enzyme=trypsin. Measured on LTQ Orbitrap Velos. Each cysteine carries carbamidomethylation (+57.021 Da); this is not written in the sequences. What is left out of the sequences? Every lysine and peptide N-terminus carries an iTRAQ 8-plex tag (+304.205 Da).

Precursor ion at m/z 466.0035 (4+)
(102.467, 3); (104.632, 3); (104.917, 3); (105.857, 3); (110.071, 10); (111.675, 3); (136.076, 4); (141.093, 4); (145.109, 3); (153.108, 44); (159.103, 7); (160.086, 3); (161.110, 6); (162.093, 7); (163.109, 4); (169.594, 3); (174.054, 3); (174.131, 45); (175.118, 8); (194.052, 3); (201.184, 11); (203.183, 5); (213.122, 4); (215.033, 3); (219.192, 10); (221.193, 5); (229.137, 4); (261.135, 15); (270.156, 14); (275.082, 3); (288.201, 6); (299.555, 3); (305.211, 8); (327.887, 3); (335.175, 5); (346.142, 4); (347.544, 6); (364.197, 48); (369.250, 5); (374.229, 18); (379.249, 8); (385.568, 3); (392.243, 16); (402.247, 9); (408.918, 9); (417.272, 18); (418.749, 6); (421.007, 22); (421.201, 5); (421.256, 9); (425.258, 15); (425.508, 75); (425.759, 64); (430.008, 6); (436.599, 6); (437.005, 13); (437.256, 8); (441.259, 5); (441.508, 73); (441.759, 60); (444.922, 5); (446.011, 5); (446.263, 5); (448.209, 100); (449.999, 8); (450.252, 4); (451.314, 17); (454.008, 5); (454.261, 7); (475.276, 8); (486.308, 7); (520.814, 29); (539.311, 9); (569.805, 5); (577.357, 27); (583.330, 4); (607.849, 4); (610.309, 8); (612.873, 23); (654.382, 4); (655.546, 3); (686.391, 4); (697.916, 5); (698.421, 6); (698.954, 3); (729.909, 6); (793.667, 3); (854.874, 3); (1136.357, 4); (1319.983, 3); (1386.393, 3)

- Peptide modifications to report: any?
  Yes, specifically oxidation on M2 and phosphorylation on S5.

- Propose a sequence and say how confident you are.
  {"SM[Oxidation]ALS[Phospho]KHNIR": 0.99}

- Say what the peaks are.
  175.118 -> y1, 288.201 -> y2, 402.247 -> y3, 539.311 -> y4, 270.156 -> y4(2+), 486.308 -> y5(2+), 569.805 -> y6(2+), 392.243 -> b1, 610.309 -> b3, 520.814 -> y6-H3PO4(2+), 577.357 -> y7-H3PO4(2+), 686.391 -> y9-H3PO4(2+), 612.873 -> b6-H3PO4(2+), 441.508 -> p-H3PO4(4+), 110.071 -> H immonium, 305.211 -> cleaved tag, 441.759 -> p-H3PO4(4+) M+1

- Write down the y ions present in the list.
  y1, y2, y3, y4, y5 and y6.

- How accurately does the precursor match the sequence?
  By calculation the m/z is 466.0048, which means an error of -2.9 ppm.

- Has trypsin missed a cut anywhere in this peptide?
  Missed cleavages: 1; C-terminal to K6.

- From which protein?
  Mechanosensitive ion channel MscS domain-containing protein (PHATRDRAFT_50457, B7GE64), residues 1054 to 1063.